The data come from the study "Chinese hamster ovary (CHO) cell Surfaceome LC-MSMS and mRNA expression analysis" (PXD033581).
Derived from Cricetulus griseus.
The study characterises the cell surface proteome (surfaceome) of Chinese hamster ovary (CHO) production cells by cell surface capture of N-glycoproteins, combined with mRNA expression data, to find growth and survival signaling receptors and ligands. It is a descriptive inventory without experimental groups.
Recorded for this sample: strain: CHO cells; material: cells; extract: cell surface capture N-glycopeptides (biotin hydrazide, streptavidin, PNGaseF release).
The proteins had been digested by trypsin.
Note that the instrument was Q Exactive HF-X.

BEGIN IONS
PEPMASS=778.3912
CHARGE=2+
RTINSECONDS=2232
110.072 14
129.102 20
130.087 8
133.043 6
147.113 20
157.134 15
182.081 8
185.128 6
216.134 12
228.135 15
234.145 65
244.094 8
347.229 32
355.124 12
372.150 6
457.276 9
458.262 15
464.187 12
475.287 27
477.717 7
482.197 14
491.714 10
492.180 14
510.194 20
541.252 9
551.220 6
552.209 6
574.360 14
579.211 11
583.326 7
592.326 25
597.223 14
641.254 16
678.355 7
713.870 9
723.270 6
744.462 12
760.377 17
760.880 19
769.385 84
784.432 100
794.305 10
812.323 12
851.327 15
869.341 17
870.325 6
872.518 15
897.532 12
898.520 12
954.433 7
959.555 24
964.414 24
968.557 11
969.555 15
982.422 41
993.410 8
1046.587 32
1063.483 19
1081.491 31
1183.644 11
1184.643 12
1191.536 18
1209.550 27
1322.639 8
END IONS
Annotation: immonium H at 110.07; y1-H2O at 129.10; y1-NH3 at 130.09; y1 at 147.11; y2-H2O at 216.13; VQ internal at 228.14; y2 at 234.15; AGN[Deamidated] internal at 244.09; y3 at 347.23; b4-H2O at 355.12; y4-H2O at 457.28; y4-NH3 at 458.26; y4 at 475.29; a5 at 482.20; b11²⁺ at 491.71; b5-H2O at 492.18; b5 at 510.19; b12²⁺ at 541.25; y5 at 574.36; b6-H2O at 579.21; y12-H2O²⁺ at 583.33; y12²⁺ at 592.33; b6 at 597.22; y14²⁺ at 678.36; y15²⁺ at 713.87; b8-H2O at 723.27; y7 at 744.46; precursor-H2O²⁺ at 769.39; b9-H2O at 794.31; b9 at 812.32; b10-H2O at 851.33; b10 at 869.34; y9 at 872.52; a11 at 954.43; y10 at 959.56; b11-H2O at 964.41; b11 at 982.42; y11 at 1046.59; b12-H2O at 1063.48; b12 at 1081.49; y12 at 1183.64; y12+i at 1184.64; b13-H2O at 1191.54; b13 at 1209.55; b14 at 1322.64
Candidates, best first:
* EAGN[Deamidated]HSSGAGLVQISK - 95%
Modifications: deamidation on N4
Calculated mass: 1554.7638 Da
Precursor error: +2.6 ppm
Backbone bonds with an ion: 13 of 15
From protein: Cation-dependent mannose-6-phosphate receptor (M6pr, A0A8C2MCD2)
Location: 81-96
Species: Cricetulus griseus
Observed mass: 1554.768 Da